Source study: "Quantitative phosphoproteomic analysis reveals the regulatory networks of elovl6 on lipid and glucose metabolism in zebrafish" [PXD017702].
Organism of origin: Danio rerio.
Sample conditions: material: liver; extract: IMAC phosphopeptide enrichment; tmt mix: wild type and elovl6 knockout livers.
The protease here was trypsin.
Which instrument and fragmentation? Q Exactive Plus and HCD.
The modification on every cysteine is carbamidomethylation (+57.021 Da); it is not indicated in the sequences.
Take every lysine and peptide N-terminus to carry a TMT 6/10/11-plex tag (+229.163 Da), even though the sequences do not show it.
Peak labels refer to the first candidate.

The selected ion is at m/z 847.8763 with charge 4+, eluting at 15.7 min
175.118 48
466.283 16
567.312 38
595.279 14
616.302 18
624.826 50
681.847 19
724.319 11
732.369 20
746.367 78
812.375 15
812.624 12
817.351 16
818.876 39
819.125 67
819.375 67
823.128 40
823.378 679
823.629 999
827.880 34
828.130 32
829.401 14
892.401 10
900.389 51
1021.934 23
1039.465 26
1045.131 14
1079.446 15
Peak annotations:
mz,ion
175.118,y1
616.302,y5
595.279,y11++
724.319,y13++
817.351,y15++
466.283,b5++
567.312,b7++
624.826,b8++
681.847,b9++
746.367,b10++
900.389,y17-H3PO4++
1021.934,y19-H3PO4++
1079.446,y20-H3PO4++
829.401,b12-H3PO4++
823.378,p-H3PO4++++
823.629,p-H3PO4++++ M+1
Match: GKTGESDDNEPS(ph)GEEESSGGREPQTDR
Est. probability: 90%
Modifications: phosphorylation on S12
Mass error: +0.6 ppm
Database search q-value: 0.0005
Precursor neutral mass: 3387.476 Da
Stretches of unproven order: G1-E5, S6-D7, P11-S12, G13-E14, S17-E22, P23-D26